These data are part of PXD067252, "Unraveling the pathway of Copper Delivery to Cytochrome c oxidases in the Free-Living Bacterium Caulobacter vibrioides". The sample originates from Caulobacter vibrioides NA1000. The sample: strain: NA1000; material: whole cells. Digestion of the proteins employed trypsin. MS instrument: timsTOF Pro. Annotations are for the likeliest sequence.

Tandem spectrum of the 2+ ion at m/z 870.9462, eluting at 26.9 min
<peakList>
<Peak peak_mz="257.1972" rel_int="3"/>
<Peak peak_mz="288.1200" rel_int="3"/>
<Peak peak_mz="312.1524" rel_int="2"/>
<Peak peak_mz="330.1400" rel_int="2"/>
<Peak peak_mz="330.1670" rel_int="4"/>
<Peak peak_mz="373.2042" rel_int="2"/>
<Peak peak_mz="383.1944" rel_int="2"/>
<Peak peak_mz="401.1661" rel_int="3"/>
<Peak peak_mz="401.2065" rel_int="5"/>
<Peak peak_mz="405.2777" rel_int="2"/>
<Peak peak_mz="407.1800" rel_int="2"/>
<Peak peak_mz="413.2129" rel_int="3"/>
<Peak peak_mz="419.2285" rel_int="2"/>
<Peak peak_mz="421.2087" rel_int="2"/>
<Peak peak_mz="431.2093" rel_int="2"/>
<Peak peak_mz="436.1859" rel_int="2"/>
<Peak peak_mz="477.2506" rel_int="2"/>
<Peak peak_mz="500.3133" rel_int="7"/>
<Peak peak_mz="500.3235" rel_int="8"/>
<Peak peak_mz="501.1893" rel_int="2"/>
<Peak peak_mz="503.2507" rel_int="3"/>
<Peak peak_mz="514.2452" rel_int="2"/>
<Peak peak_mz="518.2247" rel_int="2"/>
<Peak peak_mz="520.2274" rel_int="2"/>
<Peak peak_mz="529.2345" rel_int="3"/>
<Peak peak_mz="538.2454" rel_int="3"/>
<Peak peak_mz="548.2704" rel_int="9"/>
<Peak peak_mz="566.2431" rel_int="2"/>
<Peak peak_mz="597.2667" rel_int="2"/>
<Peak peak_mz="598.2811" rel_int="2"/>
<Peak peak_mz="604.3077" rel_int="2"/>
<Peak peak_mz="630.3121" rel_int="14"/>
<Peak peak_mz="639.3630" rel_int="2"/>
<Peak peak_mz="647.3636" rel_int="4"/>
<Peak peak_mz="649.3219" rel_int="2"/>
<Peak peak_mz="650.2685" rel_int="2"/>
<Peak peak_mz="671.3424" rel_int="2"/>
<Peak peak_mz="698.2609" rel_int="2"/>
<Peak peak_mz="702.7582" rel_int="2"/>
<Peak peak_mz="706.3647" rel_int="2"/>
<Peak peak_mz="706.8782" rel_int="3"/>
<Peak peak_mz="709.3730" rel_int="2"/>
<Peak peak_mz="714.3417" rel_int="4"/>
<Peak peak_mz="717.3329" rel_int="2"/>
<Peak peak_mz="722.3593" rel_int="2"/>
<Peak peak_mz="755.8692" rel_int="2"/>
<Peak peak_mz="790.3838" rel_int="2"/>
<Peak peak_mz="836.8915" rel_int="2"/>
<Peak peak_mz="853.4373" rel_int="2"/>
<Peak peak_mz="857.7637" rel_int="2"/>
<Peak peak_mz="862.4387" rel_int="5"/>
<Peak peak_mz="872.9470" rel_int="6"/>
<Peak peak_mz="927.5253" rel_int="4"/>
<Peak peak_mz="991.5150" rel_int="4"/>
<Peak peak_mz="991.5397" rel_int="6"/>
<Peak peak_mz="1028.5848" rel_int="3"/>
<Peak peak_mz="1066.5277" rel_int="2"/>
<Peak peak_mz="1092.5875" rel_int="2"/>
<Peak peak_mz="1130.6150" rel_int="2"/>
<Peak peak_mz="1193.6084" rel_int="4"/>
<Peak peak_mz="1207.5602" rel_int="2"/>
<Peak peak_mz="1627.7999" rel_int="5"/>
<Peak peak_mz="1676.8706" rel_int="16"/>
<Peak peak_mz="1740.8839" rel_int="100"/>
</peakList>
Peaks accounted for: y2-H2O (257.1972), b3-H2O (312.1524), b3 (330.1670), b4-H2O (383.1944), b4 (401.2065), y4 (500.3235), b5 (548.2704), y5 (647.3636), b6 (649.3219), y13(2+) (706.3647), precursor-NH3(2+) (862.4387), y9-CH4SO (927.5253), y9 (991.5150), y10 (1092.5875), y11 (1193.6084), y15 (1627.7999), precursor (1740.8839)
Leading candidate: LTDAFTTGSSIM[Oxidation]PQKK
Assignment confidence: confident, 99%
Formula: C75H125N19O26S | Precursor error: +0.8 ppm | Matched intensity: 54% | Backbone bonds with an ion: 8 of 15 | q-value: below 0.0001 | From protein: Argininosuccinate lyase (argH, Q9A683) | Taxon: Caulobacter vibrioides